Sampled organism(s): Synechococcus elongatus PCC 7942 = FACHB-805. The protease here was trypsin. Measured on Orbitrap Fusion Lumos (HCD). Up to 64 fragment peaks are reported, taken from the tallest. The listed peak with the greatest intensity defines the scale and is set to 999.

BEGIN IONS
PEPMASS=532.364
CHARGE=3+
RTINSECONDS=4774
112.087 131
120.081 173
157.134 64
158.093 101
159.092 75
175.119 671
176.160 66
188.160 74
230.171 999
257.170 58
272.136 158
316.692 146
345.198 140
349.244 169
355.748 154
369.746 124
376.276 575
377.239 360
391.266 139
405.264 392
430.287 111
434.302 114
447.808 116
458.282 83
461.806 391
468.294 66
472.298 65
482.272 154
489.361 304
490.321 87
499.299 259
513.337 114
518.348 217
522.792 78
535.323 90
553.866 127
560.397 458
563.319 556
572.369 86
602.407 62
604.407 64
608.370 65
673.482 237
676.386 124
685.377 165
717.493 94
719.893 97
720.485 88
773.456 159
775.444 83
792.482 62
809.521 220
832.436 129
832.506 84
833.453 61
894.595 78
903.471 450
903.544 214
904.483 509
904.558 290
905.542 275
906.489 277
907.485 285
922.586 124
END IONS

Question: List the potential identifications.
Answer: (+229.16)-RPAALALLAIK(+229.16) [high]

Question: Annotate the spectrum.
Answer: imm R-NH3 = 112.087 | intact tag = 230.171 | b5++ = 369.746 | y1 = 376.276 | b6++ = 405.264 | b7++ = 461.806 | y2 = 489.361 | b8++ = 518.348 | b9++ = 553.866 | y3 = 560.397 | b4-NH3 = 608.370 | y4 = 673.482 | b6 = 809.521

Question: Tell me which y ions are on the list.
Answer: y1, y2, y3 and y4.

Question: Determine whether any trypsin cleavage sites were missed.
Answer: No, none.